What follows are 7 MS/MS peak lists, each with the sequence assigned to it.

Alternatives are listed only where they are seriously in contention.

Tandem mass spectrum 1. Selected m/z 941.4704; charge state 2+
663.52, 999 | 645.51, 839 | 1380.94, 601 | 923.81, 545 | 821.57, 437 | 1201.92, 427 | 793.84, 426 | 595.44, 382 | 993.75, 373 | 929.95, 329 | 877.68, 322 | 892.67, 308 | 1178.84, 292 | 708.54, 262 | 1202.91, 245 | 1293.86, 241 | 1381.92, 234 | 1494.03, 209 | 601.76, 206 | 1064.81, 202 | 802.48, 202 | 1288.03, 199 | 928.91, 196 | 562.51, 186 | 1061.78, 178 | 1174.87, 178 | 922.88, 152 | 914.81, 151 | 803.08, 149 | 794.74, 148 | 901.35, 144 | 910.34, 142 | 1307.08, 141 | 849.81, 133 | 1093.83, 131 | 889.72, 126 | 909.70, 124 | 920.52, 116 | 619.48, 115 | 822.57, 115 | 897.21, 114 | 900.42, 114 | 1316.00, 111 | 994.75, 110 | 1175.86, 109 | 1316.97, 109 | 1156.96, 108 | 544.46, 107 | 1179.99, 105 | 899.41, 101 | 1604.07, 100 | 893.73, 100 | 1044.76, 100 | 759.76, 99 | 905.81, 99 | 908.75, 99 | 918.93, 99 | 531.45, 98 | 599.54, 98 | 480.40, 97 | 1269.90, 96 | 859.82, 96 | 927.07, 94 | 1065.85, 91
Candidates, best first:
#1 IAGFLSDNATALIDM(ox)GEK (very high)
Monoisotopic mass: 1880.9190 Da; Precursor error: +3.9 ppm; Residues whose order the peaks leave open: I1-A2, G3-F4, M15-K18
Assigned peaks: 480.40 -> y4, 595.44 -> y5, 708.54 -> y6, 821.57 -> y7, 822.57 -> y7 M+1, 849.81 -> y16++, 889.72 -> b9, 892.67 -> y8, 893.73 -> y8 M+1, 993.75 -> y9, 994.75 -> y9 M+1, 1044.76 -> b11-NH3, 1061.78 -> b11, 1064.81 -> y10, 1065.85 -> y10 M+1, 1174.87 -> b12, 1175.86 -> b12 M+1, 1178.84 -> y11, 1179.99 -> y11 M+1, 1269.90 -> b13-H2O, 1288.03 -> b13, 1293.86 -> y12, 1380.94 -> y13, 1381.92 -> y13 M+1, 1494.03 -> y14

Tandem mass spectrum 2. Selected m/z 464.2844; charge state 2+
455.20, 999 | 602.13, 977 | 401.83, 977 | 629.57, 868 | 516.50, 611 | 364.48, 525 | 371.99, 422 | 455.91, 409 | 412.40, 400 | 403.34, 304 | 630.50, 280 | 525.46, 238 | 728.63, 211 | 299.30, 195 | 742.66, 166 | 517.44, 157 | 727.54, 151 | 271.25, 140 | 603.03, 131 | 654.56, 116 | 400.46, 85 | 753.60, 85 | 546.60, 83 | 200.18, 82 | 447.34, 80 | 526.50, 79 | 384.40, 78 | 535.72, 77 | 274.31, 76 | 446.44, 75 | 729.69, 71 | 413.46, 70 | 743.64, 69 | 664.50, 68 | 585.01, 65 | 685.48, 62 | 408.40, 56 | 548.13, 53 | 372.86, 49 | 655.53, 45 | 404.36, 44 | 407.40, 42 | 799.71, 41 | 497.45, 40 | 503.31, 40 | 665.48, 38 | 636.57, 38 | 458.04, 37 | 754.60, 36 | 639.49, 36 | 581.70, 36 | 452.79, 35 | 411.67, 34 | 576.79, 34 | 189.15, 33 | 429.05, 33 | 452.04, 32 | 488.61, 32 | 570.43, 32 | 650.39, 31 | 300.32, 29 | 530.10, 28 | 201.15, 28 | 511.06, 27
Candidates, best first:
#1 AGAVLLEVR (very high)
Monoisotopic mass: 926.5549 Da; Precursor error: -0.7 ppm; Residues whose order the peaks leave open: A1-G2
Assigned peaks: 200.18 -> b3, 274.31 -> y2, 299.30 -> b4, 384.40 -> a5, 400.46 -> y7++, 403.34 -> y3, 404.36 -> y3 M+1, 412.40 -> b5, 413.46 -> b5 M+1, 455.20 -> prec-H2O++, 497.45 -> a6, 516.50 -> y4, 517.44 -> y4 M+1, 525.46 -> b6, 526.50 -> b6 M+1, 629.57 -> y5, 630.50 -> y5 M+1, 636.57 -> b7-H2O, 654.56 -> b7, 655.53 -> b7 M+1, 728.63 -> y6, 729.69 -> y6 M+1, 753.60 -> b8, 754.60 -> b8 M+1, 799.71 -> y7

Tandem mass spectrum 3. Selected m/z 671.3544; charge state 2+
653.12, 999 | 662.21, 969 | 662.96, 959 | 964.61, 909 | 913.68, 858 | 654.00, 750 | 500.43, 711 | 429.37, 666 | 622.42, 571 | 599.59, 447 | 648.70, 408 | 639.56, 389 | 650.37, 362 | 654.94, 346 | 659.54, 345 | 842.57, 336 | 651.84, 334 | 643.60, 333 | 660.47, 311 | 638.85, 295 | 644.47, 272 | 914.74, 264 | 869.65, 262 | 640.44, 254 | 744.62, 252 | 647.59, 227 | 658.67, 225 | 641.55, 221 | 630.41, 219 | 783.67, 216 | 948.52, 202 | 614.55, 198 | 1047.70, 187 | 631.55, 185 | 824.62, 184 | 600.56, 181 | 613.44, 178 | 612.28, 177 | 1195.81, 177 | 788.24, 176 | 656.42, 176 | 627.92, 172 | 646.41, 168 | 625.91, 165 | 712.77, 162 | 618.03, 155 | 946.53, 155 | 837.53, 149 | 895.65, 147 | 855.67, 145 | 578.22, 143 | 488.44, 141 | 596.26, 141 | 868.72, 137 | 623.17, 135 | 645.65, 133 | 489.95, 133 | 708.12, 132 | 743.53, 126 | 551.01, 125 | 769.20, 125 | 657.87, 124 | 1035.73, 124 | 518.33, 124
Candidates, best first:
#1 VDGATDAIVAPANK (high)
Monoisotopic mass: 1340.6936 Da; Precursor error: +0.5 ppm; Residues whose order the peaks leave open: V1-D6, P11-N13
Assigned peaks: 429.37 -> y4, 500.43 -> y5, 599.59 -> y6, 600.56 -> y6 M+1, 630.41 -> b7, 662.21 -> prec-H2O++, 743.53 -> b8, 783.67 -> y8, 824.62 -> b9-H2O, 842.57 -> b9, 895.65 -> b10-H2O, 913.68 -> b10, 914.74 -> b10 M+1, 1195.81 -> b13

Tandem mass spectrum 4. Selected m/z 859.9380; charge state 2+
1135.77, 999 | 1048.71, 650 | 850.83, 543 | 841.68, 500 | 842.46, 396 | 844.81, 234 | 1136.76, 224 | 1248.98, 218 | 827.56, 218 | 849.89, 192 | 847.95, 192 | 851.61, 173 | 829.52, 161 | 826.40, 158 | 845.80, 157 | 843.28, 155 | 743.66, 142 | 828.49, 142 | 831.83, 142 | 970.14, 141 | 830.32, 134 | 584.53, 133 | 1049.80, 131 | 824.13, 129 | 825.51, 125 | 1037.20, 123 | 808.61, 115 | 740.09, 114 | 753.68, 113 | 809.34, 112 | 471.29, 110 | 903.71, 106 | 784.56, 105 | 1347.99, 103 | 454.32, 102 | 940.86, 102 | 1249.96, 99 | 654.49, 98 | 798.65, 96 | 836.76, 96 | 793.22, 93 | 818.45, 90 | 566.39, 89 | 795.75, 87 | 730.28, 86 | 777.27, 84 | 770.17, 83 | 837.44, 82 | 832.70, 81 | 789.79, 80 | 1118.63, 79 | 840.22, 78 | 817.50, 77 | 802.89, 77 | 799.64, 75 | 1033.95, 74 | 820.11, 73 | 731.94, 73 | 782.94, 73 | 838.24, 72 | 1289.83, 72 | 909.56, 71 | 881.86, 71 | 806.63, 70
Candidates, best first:
#1 QISAAISPDQNTQAFK (high)
Monoisotopic mass: 1717.8635 Da; Precursor error: -1.2 ppm; Residues whose order the peaks leave open: Q1-A5, P8-D9, Q10-K16
Assigned peaks: 454.32 -> b5-NH3, 471.29 -> b5, 566.39 -> b6-H2O, 584.53 -> b6, 654.49 -> b7-NH3, 836.76 -> y7, 850.83 -> prec-H2O++, 1048.71 -> y9, 1049.80 -> y9 M+1, 1118.63 -> y10-NH3, 1135.77 -> y10, 1136.76 -> y10 M+1, 1248.98 -> y11, 1249.96 -> y11 M+1

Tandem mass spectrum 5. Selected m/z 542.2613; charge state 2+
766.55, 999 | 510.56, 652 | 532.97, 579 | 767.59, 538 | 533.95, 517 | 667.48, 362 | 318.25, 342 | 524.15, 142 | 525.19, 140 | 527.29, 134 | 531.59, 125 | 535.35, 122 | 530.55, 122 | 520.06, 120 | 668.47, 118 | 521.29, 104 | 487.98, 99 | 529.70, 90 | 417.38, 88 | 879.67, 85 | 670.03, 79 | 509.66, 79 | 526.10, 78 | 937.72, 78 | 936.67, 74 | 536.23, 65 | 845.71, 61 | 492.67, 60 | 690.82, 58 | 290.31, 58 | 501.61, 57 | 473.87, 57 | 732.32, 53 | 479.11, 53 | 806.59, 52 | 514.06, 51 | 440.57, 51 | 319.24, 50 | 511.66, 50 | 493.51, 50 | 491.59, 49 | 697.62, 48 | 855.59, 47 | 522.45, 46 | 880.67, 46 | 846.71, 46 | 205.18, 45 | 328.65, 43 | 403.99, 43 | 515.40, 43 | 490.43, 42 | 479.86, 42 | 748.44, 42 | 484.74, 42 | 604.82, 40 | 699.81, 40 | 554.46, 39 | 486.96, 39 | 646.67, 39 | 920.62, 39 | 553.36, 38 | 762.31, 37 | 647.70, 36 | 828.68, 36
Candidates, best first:
#1 M(ox)GIVNNYEK (very high)
Monoisotopic mass: 1082.5066 Da; Precursor error: +1.3 ppm; Residues whose order the peaks leave open: N6-K9
Assigned peaks: 205.18 -> b2, 290.31 -> a3, 318.25 -> b3, 417.38 -> b4, 531.59 -> b5, 532.97 -> prec-H2O++, 535.35 -> y4-H2O, 553.36 -> y4, 667.48 -> y5, 668.47 -> y5 M+1, 748.44 -> y6-H2O, 766.55 -> y6, 767.59 -> y6 M+1, 879.67 -> y7, 880.67 -> y7 M+1, 920.62 -> b8-NH3, 936.67 -> y8

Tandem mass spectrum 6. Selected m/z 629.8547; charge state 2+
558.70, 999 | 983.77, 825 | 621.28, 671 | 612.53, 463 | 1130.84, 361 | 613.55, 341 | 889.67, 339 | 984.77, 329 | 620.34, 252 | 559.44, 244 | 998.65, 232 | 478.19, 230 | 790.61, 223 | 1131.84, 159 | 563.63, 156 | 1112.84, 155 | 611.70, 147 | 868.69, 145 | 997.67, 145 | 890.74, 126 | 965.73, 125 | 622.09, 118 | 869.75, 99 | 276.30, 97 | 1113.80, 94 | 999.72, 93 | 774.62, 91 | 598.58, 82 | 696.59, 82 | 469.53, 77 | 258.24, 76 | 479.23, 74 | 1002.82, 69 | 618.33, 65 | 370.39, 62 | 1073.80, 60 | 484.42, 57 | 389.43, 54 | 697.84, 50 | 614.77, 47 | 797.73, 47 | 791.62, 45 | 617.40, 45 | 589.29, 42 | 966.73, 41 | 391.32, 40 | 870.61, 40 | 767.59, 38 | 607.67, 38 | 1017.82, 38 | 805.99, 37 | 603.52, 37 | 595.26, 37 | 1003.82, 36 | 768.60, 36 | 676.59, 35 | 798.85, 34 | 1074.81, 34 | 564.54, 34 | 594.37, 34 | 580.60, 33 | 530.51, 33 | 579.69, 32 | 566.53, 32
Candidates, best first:
#1 KGAIVNLTADEK (very high)
Monoisotopic mass: 1257.6929 Da; Precursor error: +1.6 ppm; Residues whose order the peaks leave open: none
Assigned peaks: 258.24 -> y2-H2O, 276.30 -> y2, 370.39 -> b4, 391.32 -> y3, 469.53 -> b5, 563.63 -> y5, 564.54 -> y5 M+1, 566.53 -> b6-NH3, 621.28 -> prec-H2O++, 676.59 -> y6, 696.59 -> b7, 790.61 -> y7, 791.62 -> y7 M+1, 797.73 -> b8, 868.69 -> b9, 869.75 -> b9 M+1, 889.67 -> y8, 890.74 -> y8 M+1, 965.73 -> b10-H2O, 983.77 -> b10, 984.77 -> b10 M+1, 1002.82 -> y9, 1003.82 -> y9 M+1, 1073.80 -> y10, 1074.81 -> y10 M+1, 1112.84 -> b11, 1130.84 -> y11, 1131.84 -> y11 M+1

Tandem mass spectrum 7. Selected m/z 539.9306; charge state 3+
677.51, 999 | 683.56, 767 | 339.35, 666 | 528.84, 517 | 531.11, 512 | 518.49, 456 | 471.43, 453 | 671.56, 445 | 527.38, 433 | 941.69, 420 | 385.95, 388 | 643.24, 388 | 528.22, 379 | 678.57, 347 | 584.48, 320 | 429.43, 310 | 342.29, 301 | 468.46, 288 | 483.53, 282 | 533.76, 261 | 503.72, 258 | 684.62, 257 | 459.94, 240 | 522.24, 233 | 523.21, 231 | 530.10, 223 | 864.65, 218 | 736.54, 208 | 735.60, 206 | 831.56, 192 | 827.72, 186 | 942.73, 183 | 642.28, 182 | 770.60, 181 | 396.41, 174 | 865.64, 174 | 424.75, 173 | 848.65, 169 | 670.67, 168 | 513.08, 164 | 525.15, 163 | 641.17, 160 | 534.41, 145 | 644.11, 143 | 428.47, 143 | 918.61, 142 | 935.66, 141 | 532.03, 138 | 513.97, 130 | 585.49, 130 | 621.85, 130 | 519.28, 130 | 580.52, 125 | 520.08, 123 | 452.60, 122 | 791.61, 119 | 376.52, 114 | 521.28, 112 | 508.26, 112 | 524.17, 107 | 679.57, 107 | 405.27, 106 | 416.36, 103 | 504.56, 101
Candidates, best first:
#1 RGDVVGVSGNPGM(ox)SNR (very high)
Monoisotopic mass: 1616.7689 Da; Precursor error: +0.7 ppm; Residues whose order the peaks leave open: R1-V4, G12-M13, S14-R16
Assigned peaks: 339.35 -> y6++, 342.29 -> b7++, 376.52 -> y3, 385.95 -> b8++, 424.75 -> y8++, 428.47 -> b4, 468.46 -> y9++, 471.43 -> b10++, 527.38 -> b5, 534.41 -> prec-H2O+++, 580.52 -> y5, 584.48 -> b6, 585.49 -> b6 M+1, 621.85 -> b13++, 677.51 -> y6, 678.57 -> y6 M+1, 683.56 -> b7, 684.62 -> b7 M+1, 770.60 -> b8, 791.61 -> y7, 827.72 -> b9, 848.65 -> y8, 935.66 -> y9, 941.69 -> b10, 942.73 -> b10 M+1

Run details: The material is from Selaginella moellendorffii. Protein digestion was performed with trypsin. MS used: Orbitrap Fusion Lumos. Fragment masses are of low resolution, good to about 0.5 m/z.